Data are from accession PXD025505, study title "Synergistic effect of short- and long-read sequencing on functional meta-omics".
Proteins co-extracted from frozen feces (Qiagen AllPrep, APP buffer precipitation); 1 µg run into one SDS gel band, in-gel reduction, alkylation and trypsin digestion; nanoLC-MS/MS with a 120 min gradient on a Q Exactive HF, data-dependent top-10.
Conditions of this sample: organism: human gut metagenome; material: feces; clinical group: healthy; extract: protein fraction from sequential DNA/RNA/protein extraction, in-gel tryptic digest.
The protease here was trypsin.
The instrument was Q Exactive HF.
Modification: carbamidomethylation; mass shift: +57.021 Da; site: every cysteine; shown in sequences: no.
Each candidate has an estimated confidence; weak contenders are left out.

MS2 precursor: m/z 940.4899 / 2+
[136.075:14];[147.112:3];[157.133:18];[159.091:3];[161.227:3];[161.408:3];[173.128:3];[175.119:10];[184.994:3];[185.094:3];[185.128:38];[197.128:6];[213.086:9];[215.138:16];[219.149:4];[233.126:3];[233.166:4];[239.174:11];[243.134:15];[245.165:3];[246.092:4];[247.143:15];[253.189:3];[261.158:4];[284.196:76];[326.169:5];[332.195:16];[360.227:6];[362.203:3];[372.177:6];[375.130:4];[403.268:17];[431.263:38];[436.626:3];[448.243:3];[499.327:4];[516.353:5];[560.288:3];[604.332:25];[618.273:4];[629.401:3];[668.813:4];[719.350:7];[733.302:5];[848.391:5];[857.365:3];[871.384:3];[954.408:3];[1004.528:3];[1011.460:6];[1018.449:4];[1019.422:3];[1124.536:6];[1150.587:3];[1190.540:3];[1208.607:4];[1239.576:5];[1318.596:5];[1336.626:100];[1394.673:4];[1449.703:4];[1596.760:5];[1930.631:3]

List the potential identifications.
ALVFIPDLYEDGVEATK 99%

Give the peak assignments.
147.112  y1
448.243  y4
604.332  y6
719.350  y7
848.391  y8
1011.460  y9
1124.536  y10
1239.576  y11
1336.626  y12
668.813  y12 2+
1449.703  y13
1596.760  y14
185.128  b2
284.196  b3
431.263  b4
1318.596  y12-H2O
157.133  a2
403.268  a4
213.086  int(PD)
219.149  int(VF-CO)
233.166  int(FI-CO)
247.143  int(VF)
261.158  int(FI)
326.169  int(IPD)
360.227  int(LVF)
618.273  int(PDLYE)
733.302  int(PDLYED)
136.075  immonium Y